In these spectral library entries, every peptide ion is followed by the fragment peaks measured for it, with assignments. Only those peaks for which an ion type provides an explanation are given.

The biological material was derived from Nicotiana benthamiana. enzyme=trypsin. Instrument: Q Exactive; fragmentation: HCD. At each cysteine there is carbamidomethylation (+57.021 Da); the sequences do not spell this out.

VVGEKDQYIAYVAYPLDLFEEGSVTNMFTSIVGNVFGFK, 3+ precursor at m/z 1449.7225
326.1706	40	internal PLD
334.1749	12	y_3-NH3
351.2026	36	y_3
439.2551	15	internal PLDL
498.2705	47	y_4
586.3247	12	internal PLDLF
597.3398	20	y_5
633.8194	17	b_11²⁺
683.3553	11	b_12²⁺
711.3742	13	y_6
715.3662	24	y_13-NH3²⁺
718.8737	10	b_13²⁺
719.3717	11	b_13²⁺+i
756.3854	10	b_7
768.4019	100	y_7
867.4712	75	y_8
919.4529	28	b_8
980.5570	23	y_9
1032.5348	39	b_9
1067.5875	41	y_10
1103.5717	43	b_10
1168.6296	55	y_11
1250.6019	10	b_22²⁺
1266.6328	45	b_11
1315.7007	47	y_12
1365.7023	53	b_12
1366.6989	53	b_12+i
1374.6910	12	y_25²⁺
1436.7377	51	b_13
1446.7340	28	y_13
1560.7864	29	y_14
1599.8055	82	b_14
1661.8337	87	y_15
1760.9045	20	y_16
1847.9292	14	y_17
1904.9645	30	y_18
2034.0122	22	y_19
2163.0532	17	y_20
2310.1167	13	y_21
2748.3306	11	y_25
Confidence: 0.99

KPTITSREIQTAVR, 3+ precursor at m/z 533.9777
171.1124	3	internal AV
175.1186	7	y_1
181.0965	2	internal PT-H2O
199.1073	3	internal PT
209.1262	2	b_2-NH3
226.1542	6	b_2
446.2714	2	y_4
491.2777	7	y_13³⁺
527.9734	6	precursor-H2O³⁺
528.3029	16	precursor-NH3³⁺
530.2994	2	y_9²⁺
574.3335	2	y_5
580.8214	9	y_10²⁺
637.3632	13	y_11²⁺
678.8805	6	y_12-H2O²⁺
687.4155	2	y_6
687.8868	35	y_12²⁺
727.4082	5	y_13-H2O²⁺
727.9064	6	y_13-NH3²⁺
736.4130	100	y_13²⁺
816.4526	2	y_7
1143.6102	2	y_10-NH3
Confidence: 0.99

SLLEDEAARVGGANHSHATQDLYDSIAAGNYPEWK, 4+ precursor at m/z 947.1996
173.1279	27	a_2
201.1227	21	b_2
203.0656	4	internal DS
227.1022	6	internal PE
314.2060	6	b_3
333.1909	20	y_2
348.1171	8	internal YDS-H2O
366.1272	6	internal YDS
413.1793	6	internal PEW
559.2856	64	y_4
720.6716	37	b_21³⁺
812.7207	9	b_23³⁺
836.3907	13	y_6
851.0621	26	b_24³⁺
872.9191	5	b_17²⁺
876.3843	4	y_7-NH3
880.0735	27	b_25³⁺
893.4119	80	y_7
908.4377	10	b_18²⁺
941.4450	5	b_27³⁺
958.9641	4	b_19²⁺
964.4485	72	y_8
1018.4599	5	y_9-NH3
1035.4855	100	y_9
1076.4994	4	b_31³⁺
1080.5045	32	b_21²⁺
1128.5314	5	b_22-NH3²⁺
1137.0454	40	b_22²⁺
1148.5693	9	y_10
1218.5826	13	b_23²⁺
1235.5946	9	y_11
1276.1003	16	b_24²⁺
1310.6084	40	b_25-H2O²⁺
1319.6141	21	b_25²⁺
1350.6306	9	y_12
1376.1538	4	b_26²⁺
Confidence: 0.99